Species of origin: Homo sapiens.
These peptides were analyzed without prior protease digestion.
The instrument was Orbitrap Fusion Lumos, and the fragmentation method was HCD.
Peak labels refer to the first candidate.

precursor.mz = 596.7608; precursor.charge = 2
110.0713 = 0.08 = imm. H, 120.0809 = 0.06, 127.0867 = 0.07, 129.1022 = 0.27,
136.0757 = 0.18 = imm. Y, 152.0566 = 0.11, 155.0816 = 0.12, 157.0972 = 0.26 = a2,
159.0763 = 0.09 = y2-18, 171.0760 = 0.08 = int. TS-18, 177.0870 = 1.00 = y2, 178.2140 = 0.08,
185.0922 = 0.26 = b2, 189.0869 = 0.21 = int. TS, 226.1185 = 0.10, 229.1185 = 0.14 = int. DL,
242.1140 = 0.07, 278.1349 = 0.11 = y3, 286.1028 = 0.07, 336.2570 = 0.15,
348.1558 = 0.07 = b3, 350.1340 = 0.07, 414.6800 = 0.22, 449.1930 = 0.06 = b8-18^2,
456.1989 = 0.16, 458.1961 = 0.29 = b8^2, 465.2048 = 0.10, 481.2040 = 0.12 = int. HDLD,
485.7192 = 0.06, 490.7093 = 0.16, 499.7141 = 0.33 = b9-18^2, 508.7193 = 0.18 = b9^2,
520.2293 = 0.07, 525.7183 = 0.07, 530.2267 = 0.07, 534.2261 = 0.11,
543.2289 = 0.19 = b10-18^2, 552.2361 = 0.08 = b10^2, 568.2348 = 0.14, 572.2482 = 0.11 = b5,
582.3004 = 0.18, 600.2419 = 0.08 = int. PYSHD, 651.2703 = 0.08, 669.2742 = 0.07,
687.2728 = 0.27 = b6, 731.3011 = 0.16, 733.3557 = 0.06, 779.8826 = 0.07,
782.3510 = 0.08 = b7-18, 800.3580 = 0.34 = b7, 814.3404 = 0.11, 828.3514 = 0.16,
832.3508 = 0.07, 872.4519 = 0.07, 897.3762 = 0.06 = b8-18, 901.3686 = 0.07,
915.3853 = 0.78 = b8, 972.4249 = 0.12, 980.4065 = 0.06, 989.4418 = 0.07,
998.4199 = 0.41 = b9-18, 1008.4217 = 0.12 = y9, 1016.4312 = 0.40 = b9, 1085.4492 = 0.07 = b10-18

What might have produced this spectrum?
SPYSHDLDTSA - firm

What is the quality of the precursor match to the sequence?
Calculated m/z: 596.7595; error: +2.2 ppm.

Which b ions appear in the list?
b2, b3, b5, b6, b7, b8, b9 and b10.